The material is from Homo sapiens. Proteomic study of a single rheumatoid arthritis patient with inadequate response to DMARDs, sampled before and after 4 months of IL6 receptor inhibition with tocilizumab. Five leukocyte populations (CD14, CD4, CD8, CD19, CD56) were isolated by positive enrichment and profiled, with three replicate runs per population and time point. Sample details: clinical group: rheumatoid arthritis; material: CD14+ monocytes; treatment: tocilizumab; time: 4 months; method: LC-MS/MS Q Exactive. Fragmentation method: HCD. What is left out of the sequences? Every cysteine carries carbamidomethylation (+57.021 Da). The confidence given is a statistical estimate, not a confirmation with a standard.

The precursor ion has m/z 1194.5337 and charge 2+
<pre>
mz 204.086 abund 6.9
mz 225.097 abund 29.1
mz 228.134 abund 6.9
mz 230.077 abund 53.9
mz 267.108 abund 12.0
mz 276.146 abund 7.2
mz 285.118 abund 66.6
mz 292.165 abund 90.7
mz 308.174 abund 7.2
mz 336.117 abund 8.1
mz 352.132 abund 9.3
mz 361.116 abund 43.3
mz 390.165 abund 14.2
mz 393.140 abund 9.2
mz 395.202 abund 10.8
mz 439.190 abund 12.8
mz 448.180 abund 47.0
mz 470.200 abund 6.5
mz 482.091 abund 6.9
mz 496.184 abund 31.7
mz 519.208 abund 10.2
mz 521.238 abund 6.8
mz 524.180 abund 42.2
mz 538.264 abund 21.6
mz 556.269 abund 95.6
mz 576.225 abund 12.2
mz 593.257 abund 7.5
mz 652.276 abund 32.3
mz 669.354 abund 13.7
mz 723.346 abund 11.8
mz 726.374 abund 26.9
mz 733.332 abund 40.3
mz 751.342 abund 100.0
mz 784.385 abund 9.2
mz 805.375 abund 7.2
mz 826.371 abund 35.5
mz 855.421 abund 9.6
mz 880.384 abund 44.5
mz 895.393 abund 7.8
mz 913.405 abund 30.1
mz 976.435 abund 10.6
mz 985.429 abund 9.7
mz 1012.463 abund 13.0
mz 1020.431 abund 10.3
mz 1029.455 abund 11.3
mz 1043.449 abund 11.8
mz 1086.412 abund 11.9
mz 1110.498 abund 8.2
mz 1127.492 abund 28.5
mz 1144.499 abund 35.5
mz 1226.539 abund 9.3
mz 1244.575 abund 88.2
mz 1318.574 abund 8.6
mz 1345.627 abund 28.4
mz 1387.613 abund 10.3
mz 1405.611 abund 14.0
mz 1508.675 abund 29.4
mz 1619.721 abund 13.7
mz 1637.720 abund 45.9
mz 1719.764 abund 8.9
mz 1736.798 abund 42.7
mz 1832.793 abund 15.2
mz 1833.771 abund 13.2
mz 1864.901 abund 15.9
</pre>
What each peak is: 556.27 -> y5, 669.35 -> y6 +L, 726.37 -> y7 +G, 855.42 -> y8 +E, 1244.58 -> y11 +PYE, 1345.63 -> y12 +T, 1508.68 -> y13 +Y, 1637.72 -> y14 +E, 1736.80 -> y15 +V, 1864.90 -> y16 +K, 230.08 -> b3 +GDG, 361.12 -> b4 +M, 524.18 -> b5 +Y, 652.28 -> b6 +K, 751.34 -> b7 +V, 880.38 -> b8 +E, 1043.45 -> b9 +Y, 1144.50 -> b10 +T, 1832.79 -> b16, 985.43 -> b17++ +H, 538.26 -> y5-H2O, 1619.72 -> y14-H2O, 733.33 -> b7-H2O, 976.44 -> b17-H2O++, 1020.43 -> b18-NH3++, 496.18 -> a5, 723.35 -> a7, 225.10 -> internal HS, 292.17 -> internal YK, 352.13 -> internal GMY, 390.17 -> internal PYE, 395.20 -> internal GLHS, 439.19 -> internal HSVD, 519.21 -> internal PYEE, 576.23 -> internal PYEEG
Leading candidate: GDGMYKVEYTPYEEGLHSVDV (very high, 99%)
Molecular formula: C106H154N24O37S | Precursor error: -4.1 ppm | Bonds covered: 13 of 20 | Source protein: Filamin-A (FLNA, P21333) | Protein positions: 1313-1333 | Stretches of unproven order: G1-G3, P11-E13, S18-V21